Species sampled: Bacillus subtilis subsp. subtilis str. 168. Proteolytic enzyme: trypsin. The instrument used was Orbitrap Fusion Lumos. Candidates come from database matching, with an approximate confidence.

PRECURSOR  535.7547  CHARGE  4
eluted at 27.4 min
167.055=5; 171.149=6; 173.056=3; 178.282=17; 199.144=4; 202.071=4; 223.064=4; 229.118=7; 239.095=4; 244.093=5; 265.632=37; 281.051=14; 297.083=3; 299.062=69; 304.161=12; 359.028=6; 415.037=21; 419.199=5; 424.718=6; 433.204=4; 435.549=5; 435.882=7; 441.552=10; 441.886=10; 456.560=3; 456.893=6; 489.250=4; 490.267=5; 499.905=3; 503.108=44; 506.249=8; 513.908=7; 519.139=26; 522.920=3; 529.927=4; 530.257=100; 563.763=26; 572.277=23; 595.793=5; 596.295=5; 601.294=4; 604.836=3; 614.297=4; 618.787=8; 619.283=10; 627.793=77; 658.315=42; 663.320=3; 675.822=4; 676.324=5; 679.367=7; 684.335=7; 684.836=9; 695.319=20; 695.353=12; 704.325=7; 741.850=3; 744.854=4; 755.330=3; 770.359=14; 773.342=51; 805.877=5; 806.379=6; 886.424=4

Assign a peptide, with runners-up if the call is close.
  KSGKGTAM[Oxidation]AYDQIDGAPEER | very strong, 99%

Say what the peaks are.
173.056: int. DG; 229.118: int. ID; 244.093: int. DQ; 265.632: y4^2+; 304.161: y2; 424.718: b9^2+; 433.204: y3; 456.560: b13^3+; 506.249: b10^2+; 513.908: b15^3+; 530.257: y4; 563.763: b11^2+; 601.294: y5; 618.787: b12-18^2+; 619.283: b12-17^2+; 627.793: b12^2+; 658.315: y6; 675.822: b13-17^2+; 676.324: b13-17^2+ M+1; 684.335: b13^2+; 684.836: b13^2+ M+1; 741.850: b14^2+; 755.330: y7-18; 770.359: b15^2+; 773.342: y7; 805.877: b16^2+; 806.379: b16^2+ M+1; 886.424: y8

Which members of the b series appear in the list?
b9, b10, b11, b12, b13, b14, b15 and b16.